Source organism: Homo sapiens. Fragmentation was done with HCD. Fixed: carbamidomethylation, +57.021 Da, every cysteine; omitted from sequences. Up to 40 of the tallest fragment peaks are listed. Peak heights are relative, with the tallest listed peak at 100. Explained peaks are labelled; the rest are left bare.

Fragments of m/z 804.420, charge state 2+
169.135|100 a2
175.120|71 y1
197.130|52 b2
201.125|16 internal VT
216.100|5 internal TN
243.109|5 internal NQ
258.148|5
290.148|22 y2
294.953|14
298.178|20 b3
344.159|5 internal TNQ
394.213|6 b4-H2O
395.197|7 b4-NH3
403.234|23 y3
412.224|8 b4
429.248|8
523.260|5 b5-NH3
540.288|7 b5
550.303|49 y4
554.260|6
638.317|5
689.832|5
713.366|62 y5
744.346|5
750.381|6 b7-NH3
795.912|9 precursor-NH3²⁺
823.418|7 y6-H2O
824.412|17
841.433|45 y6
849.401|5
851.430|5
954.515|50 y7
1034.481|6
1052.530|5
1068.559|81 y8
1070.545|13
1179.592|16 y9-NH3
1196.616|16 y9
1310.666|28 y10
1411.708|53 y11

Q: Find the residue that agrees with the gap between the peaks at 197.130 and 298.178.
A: That is a gap of 101.048, so it matches threonine (T) (residue mass 101.048).

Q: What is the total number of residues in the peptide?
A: 13 residues long.

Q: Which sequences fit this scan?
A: PVTNQNLQYFLDR 0.99

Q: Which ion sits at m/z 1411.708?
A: m/z 1411.708 represents y11, namely the last 11 residues (TNQNLQYFLDR), charge 1+.

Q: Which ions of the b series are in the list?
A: b2, b3, b4 and b5.

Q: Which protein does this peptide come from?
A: [Pyruvate dehydrogenase (acetyl-transferring)] kinase isozyme 4, mitochondrial (PDK4, Q16654), residues 149 to 161.

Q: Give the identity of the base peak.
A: That's a2 at m/z 169.135, in other words the first 2 residues (PV), charge 1+, minus CO.